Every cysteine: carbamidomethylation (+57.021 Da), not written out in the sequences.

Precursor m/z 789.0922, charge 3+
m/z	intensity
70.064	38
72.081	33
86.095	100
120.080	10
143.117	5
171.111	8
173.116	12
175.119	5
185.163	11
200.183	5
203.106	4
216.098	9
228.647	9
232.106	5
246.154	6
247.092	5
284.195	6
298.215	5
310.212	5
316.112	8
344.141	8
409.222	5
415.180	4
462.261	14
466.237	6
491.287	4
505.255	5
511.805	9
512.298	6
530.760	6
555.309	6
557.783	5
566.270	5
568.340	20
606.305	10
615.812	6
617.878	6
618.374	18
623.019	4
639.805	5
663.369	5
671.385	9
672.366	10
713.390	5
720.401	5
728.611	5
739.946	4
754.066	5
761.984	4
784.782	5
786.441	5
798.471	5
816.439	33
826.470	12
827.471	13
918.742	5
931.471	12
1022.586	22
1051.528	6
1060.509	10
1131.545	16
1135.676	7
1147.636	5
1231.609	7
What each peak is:
mz,ion
175.119,y1+ +R
246.154,y2+ +A
173.116,y3++ +V
505.255,y4+ +C
606.305,y5+ +T
816.439,y7+ +PL
931.471,y8+ +D
466.237,y8++
1060.509,y9+ +E
530.760,y9++
1131.545,y10+ +A
566.270,y10++
615.812,y11++ +V
298.215,b3+ +LLA
555.309,b5+ +QE
713.390,b7+ +TG
826.470,b8+ +L
1022.586,b10+ +PV
1135.676,b11+ +I
798.471,a8+
284.195,int IVA
310.212,int LPV
316.112,int AED
415.180,int VAED
70.064,immonium P
72.081,immonium V
86.095,immonium L/I
First choice: LLAQETGLPVIVAEDPLTCVAR - confident, 99%
PTMs: only the fixed ones; Calculated monoisotopic mass: 2364.2723 Da; Precursor mass error: -7.4 ppm; Share of listed intensity explained: 59%; Cleavages seen: 15 of 21; Source protein: Rod shape-determining protein (HU747_07275, A0ABR6V4I2); Organism: Pseudomonas taiwanensis; Neutral mass: 2364.255 Da

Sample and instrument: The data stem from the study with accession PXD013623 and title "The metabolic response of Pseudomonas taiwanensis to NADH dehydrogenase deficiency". Sample organism: Pseudomonas taiwanensis. Recorded for this sample: strain: VLB120; material: cells. Protease: trypsin. Spectra from 6550 iFunnel Q-TOF LC/MS.